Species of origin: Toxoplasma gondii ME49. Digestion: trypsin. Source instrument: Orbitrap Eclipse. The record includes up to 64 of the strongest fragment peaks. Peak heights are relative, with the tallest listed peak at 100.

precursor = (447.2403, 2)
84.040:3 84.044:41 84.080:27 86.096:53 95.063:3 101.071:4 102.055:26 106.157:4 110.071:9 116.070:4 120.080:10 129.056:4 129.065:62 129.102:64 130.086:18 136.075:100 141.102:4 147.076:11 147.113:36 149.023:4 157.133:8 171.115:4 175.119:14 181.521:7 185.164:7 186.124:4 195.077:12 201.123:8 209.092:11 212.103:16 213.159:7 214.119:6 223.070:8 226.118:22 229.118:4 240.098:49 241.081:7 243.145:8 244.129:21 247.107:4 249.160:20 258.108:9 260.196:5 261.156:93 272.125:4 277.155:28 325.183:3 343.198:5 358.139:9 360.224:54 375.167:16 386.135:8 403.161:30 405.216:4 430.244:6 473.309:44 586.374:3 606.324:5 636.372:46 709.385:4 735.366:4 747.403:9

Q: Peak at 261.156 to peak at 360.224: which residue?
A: Delta = 99.068; match: valine (V) (residue mass 99.068).

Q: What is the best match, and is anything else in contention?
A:
1) EQYLVNK	firm, 99%

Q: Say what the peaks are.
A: 147.113 y1 | 261.156 y2 | 360.224 y3 | 473.309 y4 | 636.372 y5 | 258.108 b2 | 129.102 y1-H2O | 130.086 y1-NH3 | 243.145 y2-H2O | 244.129 y2-NH3 | 343.198 y3-NH3 | 747.403 y6-NH3 | 240.098 b2-H2O | 241.081 b2-NH3 | 403.161 b3-H2O | 102.055 a1 | 185.164 internal LV-CO | 186.124 internal VN-CO | 213.159 internal LV | 214.119 internal VN | 249.160 internal YL-CO | 277.155 internal YL | 405.216 internal QYL | 84.044 E-H2O immonium | 84.080 K-NH3 immonium | 86.096 L/I immonium | 101.071 Q immonium | 136.075 Y immonium

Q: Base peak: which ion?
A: Assignment for m/z 136.075: Y immonium, i.e. the immonium ion of tyrosine.